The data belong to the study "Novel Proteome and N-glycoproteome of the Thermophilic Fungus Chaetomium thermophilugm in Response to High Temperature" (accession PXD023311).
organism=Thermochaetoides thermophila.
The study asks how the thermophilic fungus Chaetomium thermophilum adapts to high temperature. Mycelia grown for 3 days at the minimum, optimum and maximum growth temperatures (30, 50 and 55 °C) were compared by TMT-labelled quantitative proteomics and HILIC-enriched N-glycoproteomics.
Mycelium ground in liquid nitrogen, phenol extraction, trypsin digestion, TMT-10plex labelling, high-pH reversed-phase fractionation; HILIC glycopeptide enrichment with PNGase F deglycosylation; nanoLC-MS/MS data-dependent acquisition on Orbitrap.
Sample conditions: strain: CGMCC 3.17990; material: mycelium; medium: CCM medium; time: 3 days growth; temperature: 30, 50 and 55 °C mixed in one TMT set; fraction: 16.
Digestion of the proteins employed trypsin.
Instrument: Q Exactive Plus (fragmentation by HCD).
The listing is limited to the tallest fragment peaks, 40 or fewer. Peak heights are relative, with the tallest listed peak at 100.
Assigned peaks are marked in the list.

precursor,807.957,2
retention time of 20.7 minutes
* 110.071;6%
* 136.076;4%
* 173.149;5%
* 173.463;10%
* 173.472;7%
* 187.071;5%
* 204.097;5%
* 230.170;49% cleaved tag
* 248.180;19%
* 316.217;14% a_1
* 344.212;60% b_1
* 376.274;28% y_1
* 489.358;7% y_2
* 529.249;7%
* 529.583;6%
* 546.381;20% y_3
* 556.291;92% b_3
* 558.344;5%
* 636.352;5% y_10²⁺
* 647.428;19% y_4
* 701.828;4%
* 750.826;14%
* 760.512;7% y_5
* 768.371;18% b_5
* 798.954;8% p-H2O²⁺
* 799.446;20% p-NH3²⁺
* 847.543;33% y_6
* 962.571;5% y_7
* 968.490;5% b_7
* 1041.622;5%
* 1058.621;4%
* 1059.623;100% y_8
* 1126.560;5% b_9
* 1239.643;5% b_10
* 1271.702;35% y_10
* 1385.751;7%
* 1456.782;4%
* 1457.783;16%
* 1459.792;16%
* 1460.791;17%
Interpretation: [+229.1629]-NPDPDSLTGLK[+229.1629]
ID confidence: secure
Formula: C65[13C]8H121N15[15N]2O23
Monoisotopic mass: 1613.9030 Da
Protein match: U3 small nucleolar RNA-associated protein 13 C-terminal domain-containing protein (CTHT_0065530, G0SG95)
Location: 782-792
Order not fixed by the main ion series: P2-D3